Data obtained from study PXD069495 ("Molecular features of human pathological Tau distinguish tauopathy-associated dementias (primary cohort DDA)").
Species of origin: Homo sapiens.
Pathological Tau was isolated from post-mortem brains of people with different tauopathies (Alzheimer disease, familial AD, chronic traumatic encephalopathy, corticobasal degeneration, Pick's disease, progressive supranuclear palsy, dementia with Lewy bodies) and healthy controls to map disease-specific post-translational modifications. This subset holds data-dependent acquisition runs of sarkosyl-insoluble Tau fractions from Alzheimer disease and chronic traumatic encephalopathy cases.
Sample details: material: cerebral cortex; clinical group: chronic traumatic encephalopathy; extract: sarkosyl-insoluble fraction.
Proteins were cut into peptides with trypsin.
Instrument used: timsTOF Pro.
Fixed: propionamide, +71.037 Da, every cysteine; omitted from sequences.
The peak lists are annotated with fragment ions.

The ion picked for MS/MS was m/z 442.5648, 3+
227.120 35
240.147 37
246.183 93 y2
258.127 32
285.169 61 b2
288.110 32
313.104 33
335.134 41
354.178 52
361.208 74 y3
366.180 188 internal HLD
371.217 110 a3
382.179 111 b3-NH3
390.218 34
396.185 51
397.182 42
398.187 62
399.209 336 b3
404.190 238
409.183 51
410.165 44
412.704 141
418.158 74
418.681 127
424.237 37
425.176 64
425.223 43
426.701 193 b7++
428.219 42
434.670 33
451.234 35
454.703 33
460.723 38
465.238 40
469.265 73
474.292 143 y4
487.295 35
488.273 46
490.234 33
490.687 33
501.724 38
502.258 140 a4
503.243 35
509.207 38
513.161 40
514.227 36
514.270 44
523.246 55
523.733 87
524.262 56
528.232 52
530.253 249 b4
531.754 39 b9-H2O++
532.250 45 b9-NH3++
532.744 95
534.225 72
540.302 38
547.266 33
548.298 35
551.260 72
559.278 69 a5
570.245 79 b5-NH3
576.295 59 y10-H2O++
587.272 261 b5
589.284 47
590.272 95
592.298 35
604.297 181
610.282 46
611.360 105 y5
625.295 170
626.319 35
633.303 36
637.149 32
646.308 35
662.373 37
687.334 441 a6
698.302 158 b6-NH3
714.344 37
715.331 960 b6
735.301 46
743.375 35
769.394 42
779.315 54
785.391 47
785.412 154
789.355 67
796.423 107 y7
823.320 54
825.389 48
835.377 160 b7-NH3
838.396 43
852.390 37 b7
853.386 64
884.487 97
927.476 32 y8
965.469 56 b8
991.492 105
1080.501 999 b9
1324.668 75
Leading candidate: RQNMGQHLDVK (confidence 0.99)
PTMs: none; Chemical formula: C54H92N20O17S; Cleavages seen: 8 of 10; Taxon: Homo sapiens; Neutral mass: 1324.673 Da; Order not fixed by the main ion series: R1-Q2, V10-K11